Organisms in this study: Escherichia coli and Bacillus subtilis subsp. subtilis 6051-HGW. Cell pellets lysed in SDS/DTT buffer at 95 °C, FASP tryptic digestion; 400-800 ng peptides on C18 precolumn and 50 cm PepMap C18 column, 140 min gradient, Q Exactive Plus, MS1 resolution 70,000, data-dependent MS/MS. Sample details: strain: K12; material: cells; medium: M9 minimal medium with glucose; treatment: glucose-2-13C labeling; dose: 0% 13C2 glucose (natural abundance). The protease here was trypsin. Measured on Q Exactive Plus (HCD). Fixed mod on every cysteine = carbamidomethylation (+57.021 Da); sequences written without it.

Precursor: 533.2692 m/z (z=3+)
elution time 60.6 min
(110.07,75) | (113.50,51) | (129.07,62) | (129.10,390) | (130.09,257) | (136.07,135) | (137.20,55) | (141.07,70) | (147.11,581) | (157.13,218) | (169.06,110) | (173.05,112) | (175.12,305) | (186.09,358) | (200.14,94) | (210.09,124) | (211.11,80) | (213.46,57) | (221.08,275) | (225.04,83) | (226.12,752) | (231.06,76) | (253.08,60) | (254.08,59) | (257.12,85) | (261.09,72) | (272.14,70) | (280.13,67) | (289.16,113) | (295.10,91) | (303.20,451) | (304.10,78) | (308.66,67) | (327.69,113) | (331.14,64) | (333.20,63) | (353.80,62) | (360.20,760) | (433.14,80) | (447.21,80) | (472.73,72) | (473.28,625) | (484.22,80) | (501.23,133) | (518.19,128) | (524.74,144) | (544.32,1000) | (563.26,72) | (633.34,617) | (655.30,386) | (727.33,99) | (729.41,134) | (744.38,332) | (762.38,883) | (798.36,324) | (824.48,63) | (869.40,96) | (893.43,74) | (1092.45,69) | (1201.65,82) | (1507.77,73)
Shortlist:
1. IN(-nh3)SAKDDAAGQAIANR | 70%
2. another sequence or form | 30%
Neutral mass: 1596.786 Da
Peak labels: y1 175.12, y2 289.16, y3 360.20, y4 473.28, y5 544.32, y7 729.41, b2 211.11, b7 727.33, b8 798.36, b9 869.40, b12 2+ 563.26, y2-NH3 272.14, b3-H2O 280.13, int(AGQ) 257.12